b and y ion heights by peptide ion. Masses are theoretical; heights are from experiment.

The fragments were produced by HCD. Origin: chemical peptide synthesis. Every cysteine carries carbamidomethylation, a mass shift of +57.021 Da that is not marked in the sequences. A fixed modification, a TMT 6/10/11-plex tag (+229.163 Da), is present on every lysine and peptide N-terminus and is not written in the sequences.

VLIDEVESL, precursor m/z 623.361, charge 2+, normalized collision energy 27
[132.102,18.99%] y1
[219.134,74.02%] y2
[329.239,4.00%] b1
[348.177,13.00%] y3
[442.323,5.00%] b2
[555.407,14.00%] b3
[670.434,20.00%] b4
[799.476,100.00%] b5
[898.545,66.99%] b6
[1027.587,71.00%] b7
[1114.619,5.00%] b8

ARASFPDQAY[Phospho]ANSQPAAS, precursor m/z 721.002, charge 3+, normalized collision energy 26
[177.087,3.00%] y2
[345.177,62.99%] y4
[473.235,3.00%] y5
[487.766,3.00%] b7++
[551.796,2.00%] b8++
[587.314,11.00%] b9++
[708.829,20.00%] b10++
[744.348,12.00%] b11++
[801.369,25.00%] b12++
[844.885,11.00%] b13++
[908.914,100.00%] b14++
[974.526,5.00%] b7
[992.959,3.00%] b16++

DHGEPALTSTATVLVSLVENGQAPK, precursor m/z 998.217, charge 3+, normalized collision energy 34
[345.197,2.35%] b1
[376.276,11.77%] y1
[418.709,5.88%] b6++
[473.328,100.00%] y2
[475.251,4.71%] b7++
[525.775,9.41%] b8++
[544.366,23.54%] y3
[569.291,7.06%] b9++
[655.333,10.59%] b11++
[668.320,17.65%] b4
[672.424,3.53%] y4
[705.857,25.88%] b12++
[729.446,18.82%] y5
[755.391,14.12%] b13++
[811.933,28.25%] b14++
[836.410,5.88%] b6
[843.489,15.30%] y6
[861.467,5.88%] b15++
[904.983,5.88%] b16++
[949.494,9.41%] b7
[972.531,22.35%] y7
[1050.542,3.53%] b8
[1071.600,14.12%] y8
[1184.684,5.88%] y9
[1271.716,11.77%] y10
[1309.659,3.53%] b11
[1483.868,3.53%] y12

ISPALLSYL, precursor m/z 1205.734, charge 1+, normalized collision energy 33
[343.254,54.98%] b1
[430.286,72.02%] b2
[598.376,66.99%] b4
[711.460,100.00%] b5
[776.455,15.00%] y7
[824.544,75.98%] b6
[863.487,7.00%] y8
[911.576,42.99%] b7
[1074.640,17.00%] b8

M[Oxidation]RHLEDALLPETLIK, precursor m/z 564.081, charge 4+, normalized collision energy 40
[245.184,2.00%] y2++
[376.276,100.00%] y1
[392.228,1.00%] b4++
[456.750,2.00%] b5++
[489.360,95.02%] y2
[514.263,48.00%] b6++
[549.782,54.98%] b7++
[602.444,18.01%] y3
[606.324,68.99%] b8++
[662.866,36.01%] b9++
[703.492,15.00%] y4
[711.392,1.00%] b10++
[775.914,5.00%] b11++
[832.534,4.00%] y5
[929.587,2.00%] y6
[1027.519,3.00%] b6
[1098.556,3.00%] b7
[1211.640,5.00%] b8
[1324.724,4.00%] b9

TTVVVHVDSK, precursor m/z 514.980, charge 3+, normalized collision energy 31
[331.218,2.00%] b1
[376.276,14.00%] y1
[407.735,45.00%] y5++
[433.768,74.02%] b6++
[457.269,6.00%] y6++
[463.308,36.01%] y2
[483.303,13.00%] b7++
[531.334,21.00%] b3
[540.816,18.99%] b8++
[578.335,87.99%] y3
[630.402,56.98%] b4
[677.403,64.99%] y4
[729.471,100.00%] b5
[814.462,15.00%] y5

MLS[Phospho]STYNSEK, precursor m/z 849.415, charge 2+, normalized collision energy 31
[361.211,100.00%] b1
[376.276,99.02%] y1
[474.295,43.99%] b2
[505.318,18.01%] y2
[592.350,32.01%] y3
[706.393,24.00%] y4
[869.457,20.00%] y5
[970.504,12.00%] y6
[1057.536,23.00%] y7

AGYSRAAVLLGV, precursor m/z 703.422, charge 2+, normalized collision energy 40
[118.086,11.11%] y1
[175.108,26.27%] y2
[288.192,12.12%] y3
[301.207,29.30%] b1
[358.229,14.14%] b2
[401.276,6.06%] y4
[418.235,8.08%] b6++
[453.753,50.49%] b7++
[500.344,4.04%] y5
[503.288,80.81%] b8++
[521.292,24.24%] b3
[559.830,100.00%] b9++
[608.324,15.15%] b4
[616.372,39.40%] b10++
[644.882,25.24%] b11++
[764.425,4.04%] b5
[798.520,4.04%] y8
[885.552,5.05%] y9
[906.500,9.09%] b7
[1005.568,21.22%] b8
[1048.615,6.06%] y10
[1105.636,22.22%] y11
[1118.652,15.15%] b9

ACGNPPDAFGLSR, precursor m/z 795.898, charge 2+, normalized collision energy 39
[175.119,31.01%] y1
[262.151,6.00%] y2
[301.207,30.00%] b1
[432.257,7.00%] y4
[461.238,20.00%] b2
[480.251,4.00%] y9++
[518.259,15.00%] b3
[579.325,6.00%] y5
[632.302,85.01%] b4
[650.362,100.00%] y6
[729.355,6.00%] b5
[765.389,6.00%] y7
[862.442,10.00%] y8
[941.435,26.00%] b7
[959.495,36.01%] y9
[1012.472,8.00%] b8
[1073.537,3.00%] y10
[1130.559,8.00%] y11
[1159.540,3.00%] b9
[1216.562,5.00%] b10
[1290.590,8.00%] y12
[1416.678,3.00%] b12

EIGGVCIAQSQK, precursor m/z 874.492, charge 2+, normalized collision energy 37
[359.213,100.00%] b1
[376.276,47.00%] y1
[472.297,38.99%] b2
[504.334,23.00%] y2
[529.318,20.00%] b3
[586.340,37.99%] b4
[591.366,50.00%] y3
[685.408,36.01%] b5
[719.425,29.00%] y4
[790.462,47.00%] y5
[845.439,50.98%] b6
[903.546,14.00%] y6
[958.523,28.00%] b7
[1029.560,28.00%] b8
[1063.577,26.00%] y7
[1157.619,18.99%] b9
[1162.645,6.00%] y8
[1219.667,9.00%] y9
[1244.651,8.00%] b10
[1276.688,29.00%] y10
[1372.709,7.00%] b11
[1389.772,16.00%] y11

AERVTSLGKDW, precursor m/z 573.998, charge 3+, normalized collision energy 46
[205.097,14.64%] y1
[293.679,58.54%] b3++
[301.207,75.59%] b1
[320.124,12.19%] y2
[430.250,100.00%] b2
[437.253,9.75%] b6++
[522.306,12.19%] b8++
[586.351,19.51%] b3
[677.382,24.39%] y3
[734.403,87.79%] y4
[786.467,9.75%] b5
[847.488,26.83%] y5
[873.499,9.75%] b6
[934.520,26.83%] y6
[986.583,12.19%] b7
[1035.567,19.51%] y7
[1043.605,48.78%] b8

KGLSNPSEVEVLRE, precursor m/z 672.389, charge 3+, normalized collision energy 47
[148.060,10.00%] y1
[294.218,32.01%] b1++
[304.162,24.00%] y2
[322.728,66.02%] b2++
[379.270,50.00%] b3++
[417.246,16.00%] y3
[422.786,42.99%] b4++
[479.808,100.00%] b5++
[516.314,40.99%] y4
[528.334,10.00%] b6++
[571.850,23.00%] b7++
[587.428,21.00%] b1
[636.372,32.01%] b8++
[644.450,14.00%] b2
[645.357,15.00%] y5
[685.906,4.00%] b9++
[744.425,24.00%] y6
[750.427,3.00%] b10++
[844.566,5.00%] b4
[873.468,7.00%] y7
[958.609,16.00%] b5
[960.500,13.00%] y8
[1057.552,16.00%] y9
[1171.595,2.00%] y10
[1258.627,2.00%] y11
[1271.736,1.00%] b8
[1428.733,1.00%] y13

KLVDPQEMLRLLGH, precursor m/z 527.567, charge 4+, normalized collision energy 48
[156.077,56.01%] y1
[213.098,16.00%] y2
[294.218,16.00%] b1++
[326.182,3.00%] y3
[350.760,20.00%] b2++
[400.294,16.00%] b3++
[439.266,2.00%] y4
[457.807,100.00%] b4++
[506.334,2.00%] b5++
[557.001,3.00%] b10+++
[570.363,7.00%] b6++
[587.428,5.00%] b1
[595.367,2.00%] y5
[634.884,10.00%] b7++
[700.405,3.00%] b8++
[700.512,2.00%] b2
[708.452,3.00%] y6
[839.492,5.00%] y7
[914.608,4.00%] b4
[968.535,4.00%] y8
[1096.593,2.00%] y9
[1193.646,2.00%] y10

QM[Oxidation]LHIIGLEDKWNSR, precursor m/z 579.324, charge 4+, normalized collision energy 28
[378.207,100.00%] b4++
[434.749,42.85%] b5++
[460.269,21.42%] y5++
[491.291,14.28%] b6++
[566.316,7.14%] y12+++
[618.348,7.14%] b3
[667.357,42.85%] y9++
[723.899,64.31%] y10++
[780.441,28.56%] y11++